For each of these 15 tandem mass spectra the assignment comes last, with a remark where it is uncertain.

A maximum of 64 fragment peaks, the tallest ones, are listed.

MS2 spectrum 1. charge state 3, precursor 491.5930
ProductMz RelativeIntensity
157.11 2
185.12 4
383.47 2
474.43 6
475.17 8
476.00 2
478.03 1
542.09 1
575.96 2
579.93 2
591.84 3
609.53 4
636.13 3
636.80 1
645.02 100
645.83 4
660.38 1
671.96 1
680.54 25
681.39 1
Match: LAADKAENWWLR - 0.90
Organism: Bemisia tabaci
Precursor neutral mass: 1471.757 Da
Peak labels: 185.12: b2 | 474.43: y3 | 609.53: y9++ | 645.02: y10++ | 680.54: y11++

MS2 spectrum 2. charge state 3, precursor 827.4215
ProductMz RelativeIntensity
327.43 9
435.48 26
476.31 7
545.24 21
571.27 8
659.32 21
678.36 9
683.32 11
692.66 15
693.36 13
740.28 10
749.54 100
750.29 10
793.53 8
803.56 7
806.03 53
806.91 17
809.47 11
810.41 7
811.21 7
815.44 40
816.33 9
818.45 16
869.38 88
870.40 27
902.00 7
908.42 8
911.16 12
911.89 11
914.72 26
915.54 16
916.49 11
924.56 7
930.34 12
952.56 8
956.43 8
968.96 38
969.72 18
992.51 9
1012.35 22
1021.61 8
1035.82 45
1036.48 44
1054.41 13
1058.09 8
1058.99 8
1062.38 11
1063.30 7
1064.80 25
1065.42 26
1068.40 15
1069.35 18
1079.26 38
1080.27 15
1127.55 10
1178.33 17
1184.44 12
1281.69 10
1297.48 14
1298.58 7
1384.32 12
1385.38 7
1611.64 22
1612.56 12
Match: GPPILAEDYLDIEGQPINPWSR - 0.99
Organism: Bemisia tabaci
Precursor neutral mass: 2479.243 Da
Peak labels: 435.48: y7++ | 545.24: y4 | 659.32: y5 | 678.36: b7 | 793.53: b8 | 806.03: b15++ | 869.38: y7 | 870.40: y7 isotope | 902.00: y15++ | 911.89: b17++ | 956.43: b9 | 968.96: b18++ | 1036.48: y9-H2O | 1054.41: y9 | 1058.99: y18++ | 1069.35: b10 | 1184.44: b11 | 1297.48: b12 | 1298.58: b12 isotope | 1611.64: b15 | 1612.56: b15 isotope

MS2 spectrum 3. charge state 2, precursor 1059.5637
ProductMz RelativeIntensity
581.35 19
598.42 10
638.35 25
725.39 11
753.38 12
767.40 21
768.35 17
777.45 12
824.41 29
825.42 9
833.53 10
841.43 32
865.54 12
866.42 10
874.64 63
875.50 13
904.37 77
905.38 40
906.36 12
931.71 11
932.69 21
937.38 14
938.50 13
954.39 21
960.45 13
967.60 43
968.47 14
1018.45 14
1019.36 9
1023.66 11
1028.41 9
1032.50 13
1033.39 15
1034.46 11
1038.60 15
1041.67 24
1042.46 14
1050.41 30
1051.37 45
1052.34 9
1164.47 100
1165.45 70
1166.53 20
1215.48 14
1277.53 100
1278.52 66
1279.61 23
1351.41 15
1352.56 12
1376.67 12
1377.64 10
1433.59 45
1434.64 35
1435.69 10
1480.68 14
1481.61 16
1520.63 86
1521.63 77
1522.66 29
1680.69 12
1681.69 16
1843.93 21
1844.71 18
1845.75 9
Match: ALADNISGVILFHESLYQK - 0.99
Precursor neutral mass: 2117.113 Da
Peak labels: 581.35: b6-NH3 | 598.42: b6 | 638.35: y5 | 725.39: b8-NH3 | 767.40: y6 | 824.41: b9-NH3 | 825.42: b9-NH3 isotope | 841.43: b9 | 874.64: y15++ | 904.37: y7 | 905.38: y7 isotope | 937.38: b10-NH3 | 954.39: b10 | 967.60: y17++ | 1033.39: y8-H2O | 1034.46: y8-H2O isotope | 1051.37: y8 | 1052.34: y8 isotope | 1164.47: y9 | 1165.45: y9 isotope | 1277.53: y10 | 1278.52: y10 isotope | 1376.67: y11 | 1377.64: y11 isotope | 1433.59: y12 | 1434.64: y12 isotope | 1480.68: b14 | 1481.61: b14 isotope | 1520.63: y13 | 1521.63: y13 isotope | 1680.69: b16 | 1843.93: b17

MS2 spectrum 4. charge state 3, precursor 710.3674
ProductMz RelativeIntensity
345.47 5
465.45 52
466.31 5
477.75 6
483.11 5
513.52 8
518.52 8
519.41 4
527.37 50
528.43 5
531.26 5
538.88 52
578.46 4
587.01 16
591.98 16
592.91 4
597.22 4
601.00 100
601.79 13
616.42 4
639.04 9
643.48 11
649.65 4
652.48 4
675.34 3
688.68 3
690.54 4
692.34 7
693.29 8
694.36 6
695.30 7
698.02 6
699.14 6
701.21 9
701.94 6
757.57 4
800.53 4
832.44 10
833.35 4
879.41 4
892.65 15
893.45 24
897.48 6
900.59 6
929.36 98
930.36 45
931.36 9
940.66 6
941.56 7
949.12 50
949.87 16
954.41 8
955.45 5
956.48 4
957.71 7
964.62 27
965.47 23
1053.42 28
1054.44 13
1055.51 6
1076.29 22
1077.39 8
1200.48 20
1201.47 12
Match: TMLNRPALGVFPDGEWPTK - 0.99
Organism: Bemisia tabaci
Precursor neutral mass: 2128.080 Da
Peak labels: 465.45: y8++ | 477.75: b9++ | 527.37: b10++ | 531.26: y4 | 538.88: y9++ | 591.98: b11-H2O++ | 601.00: b11++ | 695.30: b6-H2O | 832.44: y7 | 833.35: y7 isotope | 879.41: b8-H2O | 892.65: y16++ or b16++ | 897.48: b8 | 929.36: y8 | 930.36: y8 isotope | 941.56: b17++ | 949.12: y17++ | 954.41: b9 | 955.45: b9 isotope | 1053.42: b10 | 1054.44: b10 isotope | 1076.29: y9 | 1077.39: y9 isotope | 1200.48: b11 | 1201.47: b11 isotope

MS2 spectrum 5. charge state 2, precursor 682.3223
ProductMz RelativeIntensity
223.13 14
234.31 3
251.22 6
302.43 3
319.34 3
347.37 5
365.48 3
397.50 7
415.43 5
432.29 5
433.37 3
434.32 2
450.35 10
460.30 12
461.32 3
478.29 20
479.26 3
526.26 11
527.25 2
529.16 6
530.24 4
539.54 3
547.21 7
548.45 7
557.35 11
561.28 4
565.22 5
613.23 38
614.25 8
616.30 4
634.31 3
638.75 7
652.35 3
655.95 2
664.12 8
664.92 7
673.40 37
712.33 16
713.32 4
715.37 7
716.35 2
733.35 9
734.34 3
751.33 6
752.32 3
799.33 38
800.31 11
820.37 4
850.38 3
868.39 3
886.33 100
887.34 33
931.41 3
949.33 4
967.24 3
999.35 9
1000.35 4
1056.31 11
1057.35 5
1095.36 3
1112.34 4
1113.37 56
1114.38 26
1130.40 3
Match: SYGGLSSVSEYSK - 0.99
Organism: Bemisia tabaci
Precursor neutral mass: 1362.630 Da
Peak labels: 223.13: a2 | 251.22: b2 | 450.35: a5 | 460.30: b5-H2O | 461.32: b5-H2O isotope | 478.29: b5 | 479.26: b5 isotope | 526.26: y4 | 527.25: y4 isotope | 547.21: b6-H2O | 557.35: y11++ | 565.22: b6 | 613.23: y5 | 614.25: y5 isotope | 634.31: b7-H2O | 652.35: b7 | 673.40: precursor-H2O++ | 712.33: y6 | 713.32: y6 isotope | 733.35: b8-H2O | 734.34: b8-H2O isotope | 751.33: b8 | 752.32: b8 isotope | 799.33: y7 | 800.31: y7 isotope | 820.37: b9-H2O | 868.39: y8-H2O | 886.33: y8 | 887.34: y8 isotope | 949.33: b10-H2O | 967.24: b10 | 999.35: y9 | 1000.35: y9 isotope | 1056.31: y10 | 1057.35: y10 isotope | 1112.34: b11-H2O | 1113.37: y11 | 1114.38: y11 isotope | 1130.40: b11

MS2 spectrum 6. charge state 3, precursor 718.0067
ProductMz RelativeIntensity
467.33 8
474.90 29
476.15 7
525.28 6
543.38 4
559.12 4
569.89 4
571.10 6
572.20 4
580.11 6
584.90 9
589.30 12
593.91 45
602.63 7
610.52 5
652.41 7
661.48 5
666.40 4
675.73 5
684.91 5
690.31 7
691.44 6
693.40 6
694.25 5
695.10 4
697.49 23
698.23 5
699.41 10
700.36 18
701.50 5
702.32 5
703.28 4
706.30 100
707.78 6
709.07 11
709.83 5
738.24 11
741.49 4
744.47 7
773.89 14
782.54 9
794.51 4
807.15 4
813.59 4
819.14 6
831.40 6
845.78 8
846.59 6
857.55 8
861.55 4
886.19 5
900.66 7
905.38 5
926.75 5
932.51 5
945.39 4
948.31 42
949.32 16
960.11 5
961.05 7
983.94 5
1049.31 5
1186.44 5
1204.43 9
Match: TNM(+15.99)LLQLDGTTPIC(+45.99)EDIGR - 0.90
Organism: Bemisia tabaci
Precursor neutral mass: 2150.998 Da
Peak labels: 474.90: y8++ | 476.15: b4 | 525.28: y9++ | 589.30: y5 or b5 | 593.91: b11-H2O++ | 700.36: b6-NH3 | 701.50: b6-NH3 isotope | 738.24: y6 | 782.54: y14++ or b14++ | 945.39: b8 | 948.31: y8 | 949.32: y8 isotope | 1049.31: y9 | 1204.43: b11

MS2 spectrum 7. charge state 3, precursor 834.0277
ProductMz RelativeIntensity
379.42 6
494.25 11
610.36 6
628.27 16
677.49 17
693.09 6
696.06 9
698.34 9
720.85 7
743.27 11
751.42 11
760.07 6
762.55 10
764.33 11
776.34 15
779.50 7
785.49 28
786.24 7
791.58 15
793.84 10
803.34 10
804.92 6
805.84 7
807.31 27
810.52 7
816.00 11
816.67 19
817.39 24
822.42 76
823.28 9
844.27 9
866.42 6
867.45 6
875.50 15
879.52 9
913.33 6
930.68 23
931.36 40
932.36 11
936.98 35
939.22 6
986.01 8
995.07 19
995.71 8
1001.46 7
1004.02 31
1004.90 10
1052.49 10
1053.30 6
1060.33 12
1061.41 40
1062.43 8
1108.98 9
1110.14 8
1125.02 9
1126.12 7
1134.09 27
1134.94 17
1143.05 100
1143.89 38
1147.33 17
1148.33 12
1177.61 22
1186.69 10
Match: SKYDEQSGSKNESESTDEQSHK - 0.99
Organism: Bemisia tabaci
Precursor neutral mass: 2499.061 Da
Peak labels: 494.25: b4 | 610.36: y5-H2O | 628.27: y5 | 677.49: b12++ | 696.06: y12++ | 720.85: b13++ | 743.27: y6 | 760.07: y13++ | 762.55: y20+++ | 776.34: b14-H2O++ | 785.49: b14++ or b21+++ | 803.34: y14++ | 844.27: y7 | 866.42: y16-H2O++ | 875.50: y16++ | 879.52: b16++ | 913.33: y8-H2O | 931.36: y8 | 932.36: y8 isotope | 936.98: b17++ | 939.22: y17++ | 1001.46: b18++ | 1004.02: y18++ | 1060.33: y9 | 1061.41: y19++ | 1108.98: b20++ | 1134.09: y20-H2O++ | 1143.05: y20++ | 1147.33: y10 | 1148.33: y10 isotope | 1177.61: b21++

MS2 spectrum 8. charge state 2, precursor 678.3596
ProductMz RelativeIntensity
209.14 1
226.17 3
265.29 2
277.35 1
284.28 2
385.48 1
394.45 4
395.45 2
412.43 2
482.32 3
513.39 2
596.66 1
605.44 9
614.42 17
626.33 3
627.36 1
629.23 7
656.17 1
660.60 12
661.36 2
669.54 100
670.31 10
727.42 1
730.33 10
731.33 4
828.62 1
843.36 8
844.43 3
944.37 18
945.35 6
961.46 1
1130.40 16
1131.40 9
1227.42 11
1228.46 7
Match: KPWTLTFSYGR - 0.99
Precursor neutral mass: 1354.705 Da
Peak labels: 209.14: b2-NH3 | 226.17: b2 | 482.32: y4 | 605.44: y10-H2O++ | 614.42: y10++ | 626.33: b5 | 627.36: b5 isotope | 629.23: y5 | 669.54: precursor-H2O++ | 727.42: b6 | 730.33: y6 | 731.33: y6 isotope | 843.36: y7 | 844.43: y7 isotope | 944.37: y8 | 945.35: y8 isotope | 961.46: b8 | 1130.40: y9 | 1131.40: y9 isotope | 1227.42: y10 | 1228.46: y10 isotope

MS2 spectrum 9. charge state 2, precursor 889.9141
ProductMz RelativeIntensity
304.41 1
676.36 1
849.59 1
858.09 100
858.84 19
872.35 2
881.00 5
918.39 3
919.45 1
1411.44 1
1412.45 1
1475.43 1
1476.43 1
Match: VQM(+15.99)IEEDLERSEER - 0.60; or another sequence or form - 0.40
Precursor neutral mass: 1777.814 Da
Peak labels: 676.36: y5 | 881.00: precursor-H2O++ | 918.39: y7 | 919.45: y7 isotope

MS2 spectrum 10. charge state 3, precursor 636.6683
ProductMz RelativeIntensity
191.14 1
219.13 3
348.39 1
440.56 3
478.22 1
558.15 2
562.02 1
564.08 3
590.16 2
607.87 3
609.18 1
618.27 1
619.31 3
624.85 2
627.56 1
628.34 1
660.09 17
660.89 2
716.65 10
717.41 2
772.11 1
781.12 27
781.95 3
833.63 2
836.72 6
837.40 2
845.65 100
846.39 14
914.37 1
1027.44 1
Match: SMEELPVVLEDIQLHR - 0.90
Precursor neutral mass: 1906.983 Da
Peak labels: 219.13: b2 | 440.56: y11+++ | 607.87: y15+++ | 660.09: y11++ | 716.65: y12++ | 781.12: y13++ | 836.72: y14-H2O++ | 845.65: y14++

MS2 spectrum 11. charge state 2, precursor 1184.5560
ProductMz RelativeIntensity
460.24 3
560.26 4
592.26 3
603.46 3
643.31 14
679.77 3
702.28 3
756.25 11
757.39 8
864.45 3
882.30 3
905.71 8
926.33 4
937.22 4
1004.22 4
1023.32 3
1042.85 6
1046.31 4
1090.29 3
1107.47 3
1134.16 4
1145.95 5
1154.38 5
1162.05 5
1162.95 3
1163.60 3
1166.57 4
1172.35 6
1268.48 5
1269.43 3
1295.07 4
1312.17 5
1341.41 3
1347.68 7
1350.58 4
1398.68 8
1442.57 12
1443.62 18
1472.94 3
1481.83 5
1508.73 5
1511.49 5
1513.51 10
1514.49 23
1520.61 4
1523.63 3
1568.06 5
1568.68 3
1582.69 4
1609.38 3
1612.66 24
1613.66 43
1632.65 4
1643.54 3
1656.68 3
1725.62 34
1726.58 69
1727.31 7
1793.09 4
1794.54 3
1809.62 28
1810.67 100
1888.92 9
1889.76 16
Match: (-17.03)-QGQYVPMAIEDQVAVIYC(+45.99)GVR - 0.90
Organism: Bemisia tabaci
Precursor neutral mass: 2367.097 Da
Peak labels: 460.24: b4 | 643.31: y5 | 756.25: y6 | 926.33: y8 | 1268.48: y11 | 1269.43: y11 isotope | 1442.57: b13 | 1513.51: b14 | 1612.66: b15 | 1725.62: b16 | 1809.62: y16 | 1888.92: b17

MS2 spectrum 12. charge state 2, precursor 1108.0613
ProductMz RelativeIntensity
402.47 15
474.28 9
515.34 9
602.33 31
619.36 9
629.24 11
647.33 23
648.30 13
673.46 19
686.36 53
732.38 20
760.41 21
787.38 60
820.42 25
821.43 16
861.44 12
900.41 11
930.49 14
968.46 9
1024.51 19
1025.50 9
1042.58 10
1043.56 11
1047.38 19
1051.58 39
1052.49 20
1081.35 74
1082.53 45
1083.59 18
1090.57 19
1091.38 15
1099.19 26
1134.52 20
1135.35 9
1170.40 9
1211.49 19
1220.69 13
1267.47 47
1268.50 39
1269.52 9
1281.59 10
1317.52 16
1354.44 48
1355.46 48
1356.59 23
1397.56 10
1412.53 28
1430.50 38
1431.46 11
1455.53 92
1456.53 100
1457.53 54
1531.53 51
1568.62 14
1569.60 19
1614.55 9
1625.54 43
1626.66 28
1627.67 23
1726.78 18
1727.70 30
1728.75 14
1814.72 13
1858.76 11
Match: IPFMTGITSGEGGFFASIINR - 0.99
Organism: Bemisia tabaci
Precursor neutral mass: 2214.108 Da
Peak labels: 515.34: y4 | 602.33: y5 | 629.24: b6-H2O | 647.33: b6 | 673.46: y6 | 732.38: a7 | 760.41: b7 | 820.42: y7 | 821.43: y7 isotope | 861.44: b8 | 930.49: b9-H2O | 1024.51: y9 | 1025.50: y9 isotope | 1051.58: y20++ | 1081.35: y10 | 1082.53: y10 isotope | 1099.19: precursor-H2O++ | 1134.52: b11 | 1135.35: b11 isotope | 1267.47: y12 | 1268.50: y12 isotope | 1354.44: y13 | 1355.46: y13 isotope | 1455.53: y14 | 1456.53: y14 isotope | 1568.62: y15 | 1625.54: y16 | 1626.66: y16 isotope | 1726.78: y17

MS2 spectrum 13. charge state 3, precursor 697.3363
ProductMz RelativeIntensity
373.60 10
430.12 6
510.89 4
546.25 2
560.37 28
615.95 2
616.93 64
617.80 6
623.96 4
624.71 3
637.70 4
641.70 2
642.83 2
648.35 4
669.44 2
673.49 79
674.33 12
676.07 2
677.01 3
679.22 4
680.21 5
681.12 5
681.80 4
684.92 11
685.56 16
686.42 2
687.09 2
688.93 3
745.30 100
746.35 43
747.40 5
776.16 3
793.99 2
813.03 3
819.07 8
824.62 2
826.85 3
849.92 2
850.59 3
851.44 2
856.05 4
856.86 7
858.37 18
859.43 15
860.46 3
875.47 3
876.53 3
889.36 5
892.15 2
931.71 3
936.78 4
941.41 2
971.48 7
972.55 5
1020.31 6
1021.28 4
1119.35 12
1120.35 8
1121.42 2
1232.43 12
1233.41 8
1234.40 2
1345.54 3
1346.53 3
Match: SMGEAGADAVMVLLPFYYR - 0.90
Organism: Bemisia tabaci
Precursor neutral mass: 2088.987 Da
Peak labels: 373.60: y5++ | 560.37: b12++ | 616.93: b13++ | 648.35: y4 | 673.49: b14++ | 745.30: y5 | 746.35: y5 isotope | 858.37: y6 | 889.36: b10 | 971.48: y7 | 972.55: y7 isotope | 1020.31: b11 | 1021.28: b11 isotope | 1119.35: b12 | 1120.35: b12 isotope | 1232.43: b13 | 1233.41: b13 isotope | 1345.54: b14

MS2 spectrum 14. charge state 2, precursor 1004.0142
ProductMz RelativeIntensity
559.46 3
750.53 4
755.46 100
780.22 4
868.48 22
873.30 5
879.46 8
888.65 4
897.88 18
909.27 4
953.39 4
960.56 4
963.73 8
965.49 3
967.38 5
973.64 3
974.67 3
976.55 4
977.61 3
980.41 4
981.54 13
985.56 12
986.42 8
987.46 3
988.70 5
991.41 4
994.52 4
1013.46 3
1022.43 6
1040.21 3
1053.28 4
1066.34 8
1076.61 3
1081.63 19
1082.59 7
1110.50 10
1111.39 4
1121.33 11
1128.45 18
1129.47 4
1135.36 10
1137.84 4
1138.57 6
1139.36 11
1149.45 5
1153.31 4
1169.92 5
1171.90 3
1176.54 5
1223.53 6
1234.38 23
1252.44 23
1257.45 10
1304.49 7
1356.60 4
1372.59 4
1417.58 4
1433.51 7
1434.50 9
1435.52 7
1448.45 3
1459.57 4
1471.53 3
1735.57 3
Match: VSVDFSC(+45.99)LELIPVNQVAK - 0.90
Organism: Bemisia tabaci
Precursor neutral mass: 2006.014 Da
Peak labels: 755.46: y7 | 868.48: y8 | 879.46: b8-H2O | 981.54: y9 | 1110.50: y10 | 1111.39: y10 isotope | 1121.33: b10-H2O | 1139.36: b10 | 1223.53: y11 | 1234.38: b11-H2O | 1252.44: b11 | 1372.59: y12 | 1459.57: y13

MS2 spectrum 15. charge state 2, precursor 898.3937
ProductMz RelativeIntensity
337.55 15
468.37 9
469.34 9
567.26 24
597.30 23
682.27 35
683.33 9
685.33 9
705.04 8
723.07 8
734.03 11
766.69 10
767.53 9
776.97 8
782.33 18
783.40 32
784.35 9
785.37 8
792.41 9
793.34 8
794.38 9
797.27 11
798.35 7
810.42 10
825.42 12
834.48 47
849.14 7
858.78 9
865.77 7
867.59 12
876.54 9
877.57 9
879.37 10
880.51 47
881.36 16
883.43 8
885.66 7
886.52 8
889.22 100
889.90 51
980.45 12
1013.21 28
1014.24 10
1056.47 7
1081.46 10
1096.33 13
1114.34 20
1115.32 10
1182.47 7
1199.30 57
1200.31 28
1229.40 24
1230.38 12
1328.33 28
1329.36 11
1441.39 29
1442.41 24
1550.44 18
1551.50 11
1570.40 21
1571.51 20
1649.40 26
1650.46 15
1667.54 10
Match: KPELEWDTDDC(+45.99)TAVK - 0.99
Organism: Bemisia tabaci
Precursor neutral mass: 1794.773 Da
Peak labels: 567.26: y5 | 597.30: b5 | 682.27: y6 | 683.33: y6 isotope | 783.40: b6 | 784.35: b6 isotope | 797.27: y7 | 798.35: y7 isotope | 825.42: b14++ or y14-H2O++ | 834.48: y14++ | 889.22: precursor-H2O++ | 1013.21: y9 | 1014.24: y9 isotope | 1096.33: b9-H2O | 1114.34: b9 | 1115.32: b9 isotope | 1182.47: y10-NH3 | 1199.30: y10 | 1200.31: y10 isotope | 1229.40: b10 | 1230.38: b10 isotope | 1328.33: y11 | 1329.36: y11 isotope | 1441.39: y12 | 1442.41: y12 isotope | 1550.44: b13 | 1551.50: b13 isotope | 1570.40: y13 | 1571.51: y13 isotope | 1667.54: y14

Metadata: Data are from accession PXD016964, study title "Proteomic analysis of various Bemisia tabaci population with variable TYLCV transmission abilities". The material is from Bemisia tabaci. Proteins were cut into peptides with trypsin. The mass spectrometer used for acquisition was LTQ Orbitrap Velos. Fragments were measured at unit resolution, so match them within 0.5 m/z.